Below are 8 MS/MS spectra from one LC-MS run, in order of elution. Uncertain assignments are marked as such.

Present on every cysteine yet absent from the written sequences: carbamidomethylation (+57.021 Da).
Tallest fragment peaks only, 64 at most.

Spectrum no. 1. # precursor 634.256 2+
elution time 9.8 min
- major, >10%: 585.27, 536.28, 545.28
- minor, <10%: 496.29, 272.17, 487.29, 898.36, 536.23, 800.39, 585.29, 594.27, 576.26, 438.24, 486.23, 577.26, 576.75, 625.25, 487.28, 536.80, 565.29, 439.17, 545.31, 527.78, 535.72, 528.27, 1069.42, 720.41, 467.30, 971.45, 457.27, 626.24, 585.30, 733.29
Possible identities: not identified

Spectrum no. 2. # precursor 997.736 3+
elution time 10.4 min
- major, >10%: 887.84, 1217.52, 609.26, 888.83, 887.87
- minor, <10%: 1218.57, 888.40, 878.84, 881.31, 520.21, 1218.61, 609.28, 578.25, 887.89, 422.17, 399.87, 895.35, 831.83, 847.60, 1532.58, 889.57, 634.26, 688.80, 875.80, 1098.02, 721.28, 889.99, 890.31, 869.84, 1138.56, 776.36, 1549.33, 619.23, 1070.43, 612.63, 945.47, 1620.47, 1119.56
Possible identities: no peptide assigned

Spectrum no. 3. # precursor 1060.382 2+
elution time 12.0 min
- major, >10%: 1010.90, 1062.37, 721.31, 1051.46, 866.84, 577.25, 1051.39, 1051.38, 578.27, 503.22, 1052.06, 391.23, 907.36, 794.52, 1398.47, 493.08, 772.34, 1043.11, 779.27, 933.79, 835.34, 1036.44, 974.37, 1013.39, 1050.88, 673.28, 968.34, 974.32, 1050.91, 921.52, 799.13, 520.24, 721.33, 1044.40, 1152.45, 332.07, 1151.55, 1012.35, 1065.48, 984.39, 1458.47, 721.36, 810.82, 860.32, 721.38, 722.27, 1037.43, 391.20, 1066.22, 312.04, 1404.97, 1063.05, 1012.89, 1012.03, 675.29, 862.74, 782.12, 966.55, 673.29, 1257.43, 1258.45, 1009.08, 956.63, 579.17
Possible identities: unidentified

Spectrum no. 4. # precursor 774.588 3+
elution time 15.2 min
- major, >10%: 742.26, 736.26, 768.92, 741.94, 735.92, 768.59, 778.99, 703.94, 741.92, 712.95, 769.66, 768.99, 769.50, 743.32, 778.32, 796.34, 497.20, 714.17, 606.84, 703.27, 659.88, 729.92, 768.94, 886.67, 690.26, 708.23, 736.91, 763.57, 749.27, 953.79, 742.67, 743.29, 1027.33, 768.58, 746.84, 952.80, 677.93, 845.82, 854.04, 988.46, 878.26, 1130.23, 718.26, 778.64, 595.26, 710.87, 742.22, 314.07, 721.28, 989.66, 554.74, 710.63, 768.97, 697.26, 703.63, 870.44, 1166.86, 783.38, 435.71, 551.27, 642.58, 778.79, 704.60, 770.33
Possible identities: not identified

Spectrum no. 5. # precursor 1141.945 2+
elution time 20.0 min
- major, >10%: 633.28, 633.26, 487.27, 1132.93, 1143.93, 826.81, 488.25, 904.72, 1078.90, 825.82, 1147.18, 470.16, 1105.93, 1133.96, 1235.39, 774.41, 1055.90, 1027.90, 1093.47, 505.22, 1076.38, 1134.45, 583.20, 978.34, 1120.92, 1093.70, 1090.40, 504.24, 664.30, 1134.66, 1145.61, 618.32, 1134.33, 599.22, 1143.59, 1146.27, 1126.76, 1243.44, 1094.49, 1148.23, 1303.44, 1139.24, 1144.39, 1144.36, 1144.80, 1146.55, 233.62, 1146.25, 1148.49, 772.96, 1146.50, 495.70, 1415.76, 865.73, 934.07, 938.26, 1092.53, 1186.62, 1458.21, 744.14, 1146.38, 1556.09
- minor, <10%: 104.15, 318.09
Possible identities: unassigned

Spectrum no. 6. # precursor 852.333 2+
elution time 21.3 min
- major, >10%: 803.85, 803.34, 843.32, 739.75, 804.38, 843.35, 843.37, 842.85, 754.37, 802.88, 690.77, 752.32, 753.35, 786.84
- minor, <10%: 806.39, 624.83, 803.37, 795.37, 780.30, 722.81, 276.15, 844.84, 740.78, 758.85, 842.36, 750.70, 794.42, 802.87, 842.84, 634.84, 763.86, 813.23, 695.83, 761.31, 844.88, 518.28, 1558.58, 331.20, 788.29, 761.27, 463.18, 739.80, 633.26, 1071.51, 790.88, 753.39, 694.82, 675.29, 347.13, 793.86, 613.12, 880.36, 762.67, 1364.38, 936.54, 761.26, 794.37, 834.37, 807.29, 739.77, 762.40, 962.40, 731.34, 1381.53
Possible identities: unknown

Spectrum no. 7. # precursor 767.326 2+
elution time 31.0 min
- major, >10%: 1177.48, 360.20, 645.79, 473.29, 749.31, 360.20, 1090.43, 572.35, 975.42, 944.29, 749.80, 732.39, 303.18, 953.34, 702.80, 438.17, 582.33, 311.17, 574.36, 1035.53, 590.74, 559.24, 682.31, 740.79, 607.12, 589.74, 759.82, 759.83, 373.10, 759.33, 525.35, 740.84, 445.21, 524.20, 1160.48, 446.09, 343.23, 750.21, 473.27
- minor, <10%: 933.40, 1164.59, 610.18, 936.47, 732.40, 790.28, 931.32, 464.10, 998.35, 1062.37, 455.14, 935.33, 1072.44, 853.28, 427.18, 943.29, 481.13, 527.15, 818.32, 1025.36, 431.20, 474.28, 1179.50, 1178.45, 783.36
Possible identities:
* ENLSDY[+79.9663]CVLGQR: 90%
Annotation: 360.20 y3 +GQR; 473.29 y4 +L; 572.35 y5 +V; 732.39 y6 +C; 975.42 y7 +Y[+79.9663]; 1177.48 y9 +SD; 645.79 y10 2+ +L; 702.80 y11 2+ +N; 559.24 b5; 1072.44 y8-H2O; 944.29 b7-H2O

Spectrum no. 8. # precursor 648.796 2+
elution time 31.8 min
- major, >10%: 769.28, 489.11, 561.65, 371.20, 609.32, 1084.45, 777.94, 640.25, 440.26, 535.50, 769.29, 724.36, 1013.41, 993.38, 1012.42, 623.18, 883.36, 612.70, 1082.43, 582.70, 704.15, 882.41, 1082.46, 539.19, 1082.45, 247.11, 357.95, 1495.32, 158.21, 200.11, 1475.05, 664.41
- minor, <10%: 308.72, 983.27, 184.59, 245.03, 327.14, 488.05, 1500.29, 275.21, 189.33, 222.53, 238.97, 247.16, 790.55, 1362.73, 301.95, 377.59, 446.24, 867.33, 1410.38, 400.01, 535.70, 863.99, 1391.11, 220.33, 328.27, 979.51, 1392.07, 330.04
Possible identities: no peptide assigned

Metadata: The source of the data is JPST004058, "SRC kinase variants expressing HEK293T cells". Species sampled: Homo sapiens. Sample details: strain: HEK293T; material: cell lysate; extract: TiO2 phosphopeptide enrichment. The proteins were cleaved with trypsin.